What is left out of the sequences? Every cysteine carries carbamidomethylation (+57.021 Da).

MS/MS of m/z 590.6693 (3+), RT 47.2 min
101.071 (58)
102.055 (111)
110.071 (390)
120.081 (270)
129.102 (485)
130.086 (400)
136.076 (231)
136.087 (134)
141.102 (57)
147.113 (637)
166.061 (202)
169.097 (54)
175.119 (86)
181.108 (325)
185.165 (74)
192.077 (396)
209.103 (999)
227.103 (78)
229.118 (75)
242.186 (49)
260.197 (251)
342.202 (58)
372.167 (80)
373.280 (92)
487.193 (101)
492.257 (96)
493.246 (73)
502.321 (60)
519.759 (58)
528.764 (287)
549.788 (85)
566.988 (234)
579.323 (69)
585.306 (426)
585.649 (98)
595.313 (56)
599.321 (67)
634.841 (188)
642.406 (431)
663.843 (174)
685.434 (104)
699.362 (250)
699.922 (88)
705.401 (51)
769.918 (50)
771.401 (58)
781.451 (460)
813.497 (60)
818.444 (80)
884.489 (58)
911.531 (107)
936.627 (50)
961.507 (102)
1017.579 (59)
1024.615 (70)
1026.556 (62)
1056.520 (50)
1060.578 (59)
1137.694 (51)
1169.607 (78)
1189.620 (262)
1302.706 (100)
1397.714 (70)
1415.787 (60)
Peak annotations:
mz,ion
147.11,y1+ +K
260.20,y2+ +L
373.28,y3+ +L
502.32,y4+ +E
1056.52,b9+
528.76,b9++
1169.61,b10+ +I
585.31,b10++
634.84,b11++ +V
1397.71,b12+ +E
699.36,b12++
129.10,y1-H2O+
130.09,y1-NH3+
242.19,y2-H2O+
519.76,b9-H2O++
342.20,int. IVE
101.07,immonium Q
102.06,immonium E
Hits:
#1 DEEEQILAKIVELLK, good
Mods: none
Calculated mass: 1768.9822 Da
Precursor mass error: +2.2 ppm
Protein match: Apoptosis facilitator Bcl-2-like protein 14 (BCL2L14, Q9BZR8)
Location: 203-217
Species: Homo sapiens
Residues the ladder does not order: D1-K9

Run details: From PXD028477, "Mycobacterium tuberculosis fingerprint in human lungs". Species in the dataset: Homo sapiens and Mycobacterium tuberculosis H37Rv. Sample conditions: material: exhaled breath condensate; extract: total protein, trypsin digest. The digestion used trypsin. The spectra were recorded on Q Exactive HF-X.